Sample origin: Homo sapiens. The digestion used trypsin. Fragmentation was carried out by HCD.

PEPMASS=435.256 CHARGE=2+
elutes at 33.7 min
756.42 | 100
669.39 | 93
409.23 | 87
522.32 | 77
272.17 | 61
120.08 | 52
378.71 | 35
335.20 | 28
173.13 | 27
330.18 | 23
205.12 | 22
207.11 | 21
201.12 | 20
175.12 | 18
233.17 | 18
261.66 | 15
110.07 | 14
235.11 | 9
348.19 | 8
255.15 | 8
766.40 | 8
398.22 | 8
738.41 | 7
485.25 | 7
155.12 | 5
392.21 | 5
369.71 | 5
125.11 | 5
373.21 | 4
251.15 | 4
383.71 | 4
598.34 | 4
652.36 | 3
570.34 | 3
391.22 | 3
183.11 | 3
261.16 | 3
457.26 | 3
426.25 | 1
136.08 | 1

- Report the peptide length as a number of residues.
  It contains 7 residues.

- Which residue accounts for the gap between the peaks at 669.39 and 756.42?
  The distance between the peaks is 87.03, which fits the residue mass of serine (S), 87.03.

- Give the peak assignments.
  175.12 (y1) | 272.17 (y2) | 409.23 (y3) | 522.32 (y4) | 261.66 (y4(2+)) | 669.39 (y5) | 335.20 (y5(2+)) | 756.42 (y6) | 378.71 (y6(2+)) | 201.12 (b2) | 348.19 (b3) | 598.34 (b5) | 255.15 (y2-NH3) | 391.22 (y3-H2O) | 392.21 (y3-NH3) | 652.36 (y5-NH3) | 738.41 (y6-H2O) | 369.71 (y6-H2O(2+)) | 183.11 (b2-H2O) | 330.18 (b3-H2O) | 173.13 (a2) | 570.34 (a5) | 426.25 (precursor-H2O(2+)) | 233.17 (internal FI-CO) | 251.15 (internal IH) | 261.16 (internal FI) | 398.22 (internal FIH) | 485.25 (internal SFIH) | 110.07 (immonium H) | 120.08 (immonium F)

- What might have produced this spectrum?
  1. LSFIHPR | 0.99